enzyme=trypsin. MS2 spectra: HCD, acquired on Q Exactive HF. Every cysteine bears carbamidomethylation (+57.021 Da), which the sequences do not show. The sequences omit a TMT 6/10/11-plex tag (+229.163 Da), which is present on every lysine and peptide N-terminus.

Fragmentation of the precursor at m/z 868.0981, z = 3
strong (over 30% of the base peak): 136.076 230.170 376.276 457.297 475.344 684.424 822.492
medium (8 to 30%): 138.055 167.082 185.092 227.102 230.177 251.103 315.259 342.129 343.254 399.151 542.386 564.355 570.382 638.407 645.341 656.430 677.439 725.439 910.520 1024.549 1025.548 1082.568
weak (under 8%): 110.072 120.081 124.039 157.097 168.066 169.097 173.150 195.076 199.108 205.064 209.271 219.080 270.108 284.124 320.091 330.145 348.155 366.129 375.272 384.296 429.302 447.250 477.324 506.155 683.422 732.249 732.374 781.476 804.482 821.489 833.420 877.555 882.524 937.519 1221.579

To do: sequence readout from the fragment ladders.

Precursor (3+) at m/z 868.0981: neutral mass 2601.272 Da.

y-ion ladder, read starting at the C-terminus, from H2O plus a proton (19.018):
y1 376.276: +357.258 = K(+229.16)
y2 475.344: +99.068 = V
y3 638.407: +163.063 = Y
y4 725.439: +87.032 = S
y5 822.492: +97.053 = P
y6 937.519: +115.027 = D
y7 1024.549: +87.030 = S
From the end of the y ladder to the whole peptide (MH+): 1577.73 = residues not identified by this step

b series, N-terminal residue first, counted from a proton (1.007):
b1 343.254: +342.247 = L/I with the terminal +229.16
b2 457.297: +114.043 = N
b3 570.382: +113.085 = L/I
b4 684.424: +114.042 = N
b5 781.476: +97.052 = P
b6 910.520: +129.044 = E
b7 1025.548: +115.028 = D
b8 1082.568: +57.020 = G

Between the cleavages of b 1082.568 and y 1024.549, by the precursor mass: 496.17 = residues not identified by this step

Partial sequence: LNLNPEDG<496.17>SDPSYVK. Read L as L or I.

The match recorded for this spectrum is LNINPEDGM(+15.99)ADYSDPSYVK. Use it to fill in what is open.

M(+15.99)ADY accounts for the 496.17 gap (calc. 496.163).
Whole peptide: calculated 2601.267 Da, measured 2601.272.

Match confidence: confident, 99%
Peaks accounted for: 376.28 [y_1], 475.34 [y_2], 638.41 [y_3], 725.44 [y_4], 822.49 [y_5], 937.52 [y_6], 1024.55 [y_7], 343.25 [b_1], 457.30 [b_2], 570.38 [b_3], 684.42 [b_4], 781.48 [b_5], 910.52 [b_6], 1025.55 [b_7], 1082.57 [b_8], 804.48 [y_5-H2O], 315.26 [a_1], 429.30 [a_2], 542.39 [a_3], 656.43 [a_4], 882.52 [a_6], 157.10 [int PS-CO], 167.08 [int PS-H2O], 185.09 [int PS], 199.11 [int PE-CO], 205.06 [int GM(+15.99)], 219.08 [int M(+15.99)A], 227.10 [int PE], 251.10 [int YS], 320.09 [int DGM(+15.99)], 330.15 [int PSY-H2O], 342.13 [int PED], 348.16 [int PSY], 366.13 [int DYS], 399.15 [int PEDG], 136.08 [imm(Y)], 230.17 [cleaved tag]